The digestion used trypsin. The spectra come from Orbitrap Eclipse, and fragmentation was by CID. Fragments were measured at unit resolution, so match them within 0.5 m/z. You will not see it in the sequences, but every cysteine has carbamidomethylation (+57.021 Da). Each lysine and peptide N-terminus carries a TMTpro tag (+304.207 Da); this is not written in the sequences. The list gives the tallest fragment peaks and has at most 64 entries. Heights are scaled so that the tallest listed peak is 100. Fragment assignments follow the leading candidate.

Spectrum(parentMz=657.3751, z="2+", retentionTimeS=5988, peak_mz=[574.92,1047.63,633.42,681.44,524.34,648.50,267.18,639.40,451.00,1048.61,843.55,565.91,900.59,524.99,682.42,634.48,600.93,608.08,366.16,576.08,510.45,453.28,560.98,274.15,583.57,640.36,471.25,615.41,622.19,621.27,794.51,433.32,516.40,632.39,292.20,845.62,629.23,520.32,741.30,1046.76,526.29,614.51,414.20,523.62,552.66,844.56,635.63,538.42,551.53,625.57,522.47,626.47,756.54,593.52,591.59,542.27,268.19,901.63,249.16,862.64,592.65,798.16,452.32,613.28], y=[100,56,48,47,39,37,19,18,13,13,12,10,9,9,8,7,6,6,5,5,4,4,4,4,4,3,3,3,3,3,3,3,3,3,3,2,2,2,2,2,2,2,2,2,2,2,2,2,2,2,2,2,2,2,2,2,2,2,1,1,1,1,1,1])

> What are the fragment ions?
| m/z | ion |
|---|---|
| 267.18 | y2 |
| 414.20 | y3 |
| 433.32 | b2 |
| 453.28 | y4-H2O |
| 471.25 | y4 |
| 520.32 | b3 |
| 615.41 | b4-H2O |
| 633.42 | b4 |
| 634.48 | b4 isotope |
| 648.50 | p-H2O++ |
| 681.44 | y6 |
| 682.42 | y6 isotope |
| 794.51 | y7 |
| 843.55 | b6 |
| 844.56 | b6 isotope |
| 900.59 | b7 |
| 901.63 | b7 isotope |
| 1047.63 | b8 |
| 1048.61 | b8 isotope |

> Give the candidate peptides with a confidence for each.
GASLPLGFTF
Reliability: almost certain